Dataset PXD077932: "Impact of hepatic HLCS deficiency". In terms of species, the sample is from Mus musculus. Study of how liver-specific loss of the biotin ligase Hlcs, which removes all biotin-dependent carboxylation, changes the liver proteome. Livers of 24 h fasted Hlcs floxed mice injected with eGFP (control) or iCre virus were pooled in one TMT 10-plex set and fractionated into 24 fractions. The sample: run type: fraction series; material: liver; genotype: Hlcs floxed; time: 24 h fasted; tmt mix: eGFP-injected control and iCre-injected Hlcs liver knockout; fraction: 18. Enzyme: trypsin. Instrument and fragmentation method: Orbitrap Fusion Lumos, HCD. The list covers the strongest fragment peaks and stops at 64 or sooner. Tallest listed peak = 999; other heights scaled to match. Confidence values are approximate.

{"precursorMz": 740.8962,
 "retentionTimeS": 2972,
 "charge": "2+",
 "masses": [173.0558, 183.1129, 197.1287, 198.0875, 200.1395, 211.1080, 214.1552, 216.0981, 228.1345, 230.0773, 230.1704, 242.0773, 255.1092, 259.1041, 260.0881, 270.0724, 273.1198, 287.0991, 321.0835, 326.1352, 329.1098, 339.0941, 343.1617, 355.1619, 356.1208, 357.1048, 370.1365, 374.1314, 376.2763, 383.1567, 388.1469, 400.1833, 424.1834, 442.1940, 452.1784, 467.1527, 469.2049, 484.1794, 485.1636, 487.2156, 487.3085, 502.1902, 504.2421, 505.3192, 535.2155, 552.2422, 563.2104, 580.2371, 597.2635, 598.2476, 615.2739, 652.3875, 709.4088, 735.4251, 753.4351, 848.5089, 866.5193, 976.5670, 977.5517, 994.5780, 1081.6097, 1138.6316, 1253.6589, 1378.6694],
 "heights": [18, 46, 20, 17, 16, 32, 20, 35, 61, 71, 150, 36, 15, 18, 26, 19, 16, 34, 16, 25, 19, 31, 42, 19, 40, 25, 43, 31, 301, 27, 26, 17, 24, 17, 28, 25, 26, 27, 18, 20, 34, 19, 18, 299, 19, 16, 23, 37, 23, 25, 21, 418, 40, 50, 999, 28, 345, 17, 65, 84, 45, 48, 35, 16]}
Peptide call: LNDGSQITFEK[TMT6plex] (99%)
Modified residues: a TMT 6/10/11-plex tag on K11
Elemental formula: C62[13C]4H106N15[15N]O22
Monoisotopic mass: 1479.7772 Da
Error: +0.4 ppm
Share of listed intensity explained: 85%
Bond coverage: 9 of 10
Species: Mus musculus
Order not fixed by the main ion series: L1-N2
Peak assignments:
int DG	173.0558
int SQ-H2O	198.0875
a2	200.1395
b2-NH3	211.1080
int SQ	216.0981
b2	228.1345
int ND	230.0773
intact tag	230.1704
int DGS-H2O	242.0773
int GSQ-H2O	255.1092
int DGS	260.0881
int GSQ	273.1198
int NDG	287.0991
b3-NH3	326.1352
b3	343.1617
int NDGS	374.1314
y1	376.2763
b4-NH3	383.1567
int DGSQ	388.1469
b4	400.1833
b5-H2O	469.2049
b5	487.2156
y2-H2O	487.3085
y2	505.3192
b6-H2O	597.2635
b6-NH3	598.2476
b6	615.2739
y3	652.3875
y4-H2O	735.4251
y4	753.4351
y5-H2O	848.5089
y5	866.5193
y6-H2O	976.5670
y6-NH3	977.5517
y6	994.5780
y7	1081.6097
y8	1138.6316
y9	1253.6589